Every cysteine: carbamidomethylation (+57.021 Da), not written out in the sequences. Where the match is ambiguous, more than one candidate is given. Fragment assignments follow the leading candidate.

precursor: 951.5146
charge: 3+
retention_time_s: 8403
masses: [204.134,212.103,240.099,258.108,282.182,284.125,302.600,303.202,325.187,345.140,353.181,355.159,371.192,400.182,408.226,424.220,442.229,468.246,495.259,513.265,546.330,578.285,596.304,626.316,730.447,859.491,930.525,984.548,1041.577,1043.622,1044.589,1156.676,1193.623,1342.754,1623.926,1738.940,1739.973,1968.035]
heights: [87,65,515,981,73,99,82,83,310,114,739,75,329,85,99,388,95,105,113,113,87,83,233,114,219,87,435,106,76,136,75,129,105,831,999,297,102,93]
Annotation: y16+ = 1623.926, b2+ = 258.108, y13+ = 1342.754, b3-H2O+ = 353.181, b2-H2O+ = 240.099, y9+ = 930.525, b4-H2O+ = 424.220, b3+ = 371.192, y17+ = 1738.940, b6-H2O+ = 596.304, y7+ = 730.447, y10+ = 1043.622, y11+ = 1156.676, int SAAD = 345.140, b5-H2O+ = 495.259, b5+ = 513.265, y20++ = 984.548, int PAIGE = 468.246, int ADP = 284.125, b4+ = 442.229, y20+ = 1968.035, y8+ = 859.491, y5+ = 546.330, y2+ = 204.134, y3+ = 303.202, int AADP = 355.159, int PAI = 282.182
Match: EQIAATASISAADPAIGELIAEAIDKVGK (confidence 99%)
PTMs: none
Explained intensity: 86%
Backbone bonds with an ion: 16 of 28
Observed mass: 2851.522 Da
Order not fixed by the main ion series: E1-Q2, T6-I9, S10-A12, P14-I16, G17-E18, A23-I24, D25-K26, G28-K29

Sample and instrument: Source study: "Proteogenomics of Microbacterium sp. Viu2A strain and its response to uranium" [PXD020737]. The sample originates from Microbacterium sp. Conditions of this sample: strain: Viu2A. The protease used was trypsin. The measurements were made on Q Exactive HF.